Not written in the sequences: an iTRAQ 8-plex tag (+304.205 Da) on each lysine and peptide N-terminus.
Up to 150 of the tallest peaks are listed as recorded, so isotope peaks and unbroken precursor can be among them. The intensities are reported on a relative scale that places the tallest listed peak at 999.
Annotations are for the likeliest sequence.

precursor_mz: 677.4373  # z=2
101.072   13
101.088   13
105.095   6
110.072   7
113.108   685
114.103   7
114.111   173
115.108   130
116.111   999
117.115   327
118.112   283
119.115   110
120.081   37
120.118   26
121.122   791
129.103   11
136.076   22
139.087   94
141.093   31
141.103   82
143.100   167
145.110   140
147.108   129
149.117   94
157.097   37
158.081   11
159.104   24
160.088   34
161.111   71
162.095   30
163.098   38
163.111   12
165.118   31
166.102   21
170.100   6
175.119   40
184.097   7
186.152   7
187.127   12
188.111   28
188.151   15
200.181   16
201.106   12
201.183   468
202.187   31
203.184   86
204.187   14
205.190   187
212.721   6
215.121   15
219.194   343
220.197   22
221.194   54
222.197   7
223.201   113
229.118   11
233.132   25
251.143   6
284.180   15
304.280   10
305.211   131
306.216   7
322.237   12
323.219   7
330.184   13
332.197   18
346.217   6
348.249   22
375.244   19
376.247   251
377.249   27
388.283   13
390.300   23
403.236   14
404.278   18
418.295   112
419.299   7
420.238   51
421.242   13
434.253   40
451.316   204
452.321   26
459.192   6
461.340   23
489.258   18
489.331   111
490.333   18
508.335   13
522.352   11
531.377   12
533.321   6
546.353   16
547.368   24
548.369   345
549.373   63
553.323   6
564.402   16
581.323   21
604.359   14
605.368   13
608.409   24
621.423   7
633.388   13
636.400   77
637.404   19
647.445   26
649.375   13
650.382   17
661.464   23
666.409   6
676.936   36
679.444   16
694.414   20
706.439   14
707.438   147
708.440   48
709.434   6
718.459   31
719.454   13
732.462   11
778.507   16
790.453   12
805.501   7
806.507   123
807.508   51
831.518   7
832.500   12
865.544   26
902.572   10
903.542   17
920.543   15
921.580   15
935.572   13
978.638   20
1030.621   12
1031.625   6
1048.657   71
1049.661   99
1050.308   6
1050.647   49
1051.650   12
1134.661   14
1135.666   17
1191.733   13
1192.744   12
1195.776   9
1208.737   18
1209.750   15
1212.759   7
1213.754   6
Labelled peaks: 451.316 y1 | 548.369 y2 | 647.445 y3 | 865.544 y5 | 978.638 y6 | 376.247 b1 | 489.331 b2 | 636.400 b3 | 707.438 b4 | 806.507 b5 | 348.249 a1 | 461.340 a2 | 608.409 a3 | 679.444 a4 | 778.507 a5 | 332.197 internal LFA | 305.211 tag ion | 113.108 reporter | 114.103 reporter | 114.111 reporter | 115.108 reporter | 116.111 reporter | 117.115 reporter | 118.112 reporter | 119.115 reporter | 120.118 reporter | 121.122 reporter | 306.216 tag ion isotope | 377.249 b1 isotope | 452.321 y1 isotope | 490.333 b2 isotope | 549.373 y2 isotope | 637.404 b3 isotope | 708.440 b4 isotope | 807.508 b5 isotope
Proposed sequence: ALFAVPK
Probability correct: 98%
Modifications: only the fixed ones; Calculated monoisotopic mass: 1352.8641 Da; Precursor error: -3.0 ppm; Taxon: Acanthochromis polyacanthus; Order not fixed by the main ion series: none

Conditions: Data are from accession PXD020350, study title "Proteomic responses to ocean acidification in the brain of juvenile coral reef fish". The sample derives from Acanthochromis polyacanthus. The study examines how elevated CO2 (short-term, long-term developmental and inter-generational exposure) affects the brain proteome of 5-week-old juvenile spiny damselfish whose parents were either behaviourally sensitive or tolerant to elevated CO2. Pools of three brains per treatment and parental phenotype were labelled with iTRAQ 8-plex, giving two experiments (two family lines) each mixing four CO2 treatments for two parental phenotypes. Conditions of this sample: material: whole brain; time: juvenile, 5 weeks old; extract: protein, tryptic peptides, SCX fractionated; mixed channels: control and elevated CO2 (short-term, long-term, inter-generational) for sensitive and tolerant parental phenotypes. The proteins underwent trypsin digestion. Instrument for these spectra: Q Exactive HF.